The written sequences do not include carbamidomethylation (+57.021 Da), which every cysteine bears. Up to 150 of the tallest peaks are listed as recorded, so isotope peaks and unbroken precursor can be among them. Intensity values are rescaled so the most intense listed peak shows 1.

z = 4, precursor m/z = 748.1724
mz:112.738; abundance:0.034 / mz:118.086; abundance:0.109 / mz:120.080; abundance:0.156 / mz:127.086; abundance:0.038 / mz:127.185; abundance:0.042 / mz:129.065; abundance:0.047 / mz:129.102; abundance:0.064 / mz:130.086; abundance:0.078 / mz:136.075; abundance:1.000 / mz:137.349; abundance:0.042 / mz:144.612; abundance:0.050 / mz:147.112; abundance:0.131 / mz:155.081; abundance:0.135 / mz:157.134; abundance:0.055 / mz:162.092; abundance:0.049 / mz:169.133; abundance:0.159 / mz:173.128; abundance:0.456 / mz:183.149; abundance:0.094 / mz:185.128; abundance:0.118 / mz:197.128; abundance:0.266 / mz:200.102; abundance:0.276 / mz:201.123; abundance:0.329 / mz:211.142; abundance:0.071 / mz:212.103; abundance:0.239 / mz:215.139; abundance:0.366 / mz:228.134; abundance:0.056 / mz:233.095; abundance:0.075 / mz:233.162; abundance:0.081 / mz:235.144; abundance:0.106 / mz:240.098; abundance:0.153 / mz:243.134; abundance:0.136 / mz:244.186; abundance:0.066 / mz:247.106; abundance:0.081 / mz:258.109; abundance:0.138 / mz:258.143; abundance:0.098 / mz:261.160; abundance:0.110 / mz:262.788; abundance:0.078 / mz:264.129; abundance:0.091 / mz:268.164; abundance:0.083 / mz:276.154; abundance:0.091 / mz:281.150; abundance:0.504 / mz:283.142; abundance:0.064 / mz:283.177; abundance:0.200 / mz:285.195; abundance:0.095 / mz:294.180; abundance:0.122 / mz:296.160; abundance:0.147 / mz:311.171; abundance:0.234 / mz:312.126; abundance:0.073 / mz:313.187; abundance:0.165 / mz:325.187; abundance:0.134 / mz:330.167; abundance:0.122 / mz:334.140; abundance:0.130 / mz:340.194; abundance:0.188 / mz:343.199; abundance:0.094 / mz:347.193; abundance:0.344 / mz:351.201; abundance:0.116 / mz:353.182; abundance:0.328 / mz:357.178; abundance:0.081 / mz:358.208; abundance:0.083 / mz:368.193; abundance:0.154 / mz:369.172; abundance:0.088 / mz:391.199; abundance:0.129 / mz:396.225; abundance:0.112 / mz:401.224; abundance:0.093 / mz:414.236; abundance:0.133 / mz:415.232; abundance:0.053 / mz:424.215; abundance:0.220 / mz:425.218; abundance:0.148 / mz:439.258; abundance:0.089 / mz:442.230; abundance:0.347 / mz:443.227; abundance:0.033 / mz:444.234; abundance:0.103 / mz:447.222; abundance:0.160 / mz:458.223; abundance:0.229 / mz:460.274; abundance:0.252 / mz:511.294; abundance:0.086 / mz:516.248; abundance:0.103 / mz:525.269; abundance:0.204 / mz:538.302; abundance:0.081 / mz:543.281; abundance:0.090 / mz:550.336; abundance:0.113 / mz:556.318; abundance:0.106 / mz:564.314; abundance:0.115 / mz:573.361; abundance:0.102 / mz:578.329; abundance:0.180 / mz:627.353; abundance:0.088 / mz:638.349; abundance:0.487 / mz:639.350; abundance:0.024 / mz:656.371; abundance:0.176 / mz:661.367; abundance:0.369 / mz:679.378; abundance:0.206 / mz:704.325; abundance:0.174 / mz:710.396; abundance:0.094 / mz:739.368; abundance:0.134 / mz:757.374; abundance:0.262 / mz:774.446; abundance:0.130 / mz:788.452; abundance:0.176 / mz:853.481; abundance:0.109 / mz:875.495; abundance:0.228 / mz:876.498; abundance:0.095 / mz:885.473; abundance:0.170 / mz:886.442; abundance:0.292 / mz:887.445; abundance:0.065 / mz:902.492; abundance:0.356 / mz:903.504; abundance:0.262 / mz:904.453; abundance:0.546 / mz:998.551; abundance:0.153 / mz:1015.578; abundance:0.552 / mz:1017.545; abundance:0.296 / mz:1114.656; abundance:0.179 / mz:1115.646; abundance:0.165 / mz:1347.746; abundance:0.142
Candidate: EIAGAITPVPGGVGPLTITMVLNNTLLAEK (90%)
Elemental formula: C134H229N33O41S; Theoretical neutral mass: 2988.6569 Da; Cleavages seen: 12 of 29; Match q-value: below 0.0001; From protein: Bifunctional protein FolD (folD, Q99V34); Protein positions: 250-279; Organism: Staphylococcus aureus; Neutral mass: 2988.660 Da; Order taken from the database: E1-I2, A3-A5, I6-T7, P8-M20, N24-T25
Ion assignments: y1-18 = 129.102; y1-17 = 130.086; y1 = 147.112; int. AGA = 200.102; int. PGG = 212.103; a2 = 215.139; b2 = 243.134; y2-18 = 258.143; int. GPL = 268.164; y2 = 276.154; int. PVP = 294.180; b3-18 = 296.160; int. VPGG = 311.171; int. IAGA = 313.187; y3-17 = 330.167; int. GAIT = 343.199; y3 = 347.193; int. PVPG = 351.201; b4-18 = 353.182; int. PGGVG = 368.193; a5 = 414.236; b5-18 = 424.215; b5 = 442.230; int. LNNT = 443.227; y4 = 460.274; y5 = 573.361; b7-18 = 638.349; b7-18+i = 639.350; b7 = 656.371; y7 = 788.452; y8-17 = 885.473; y8 = 902.492; y9-17 = 998.551; y9 = 1015.578; y10 = 1114.656

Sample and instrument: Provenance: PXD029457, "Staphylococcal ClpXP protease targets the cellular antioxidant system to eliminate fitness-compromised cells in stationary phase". This one is from Staphylococcus aureus. The protease here was trypsin. Recorded on Orbitrap Fusion Lumos.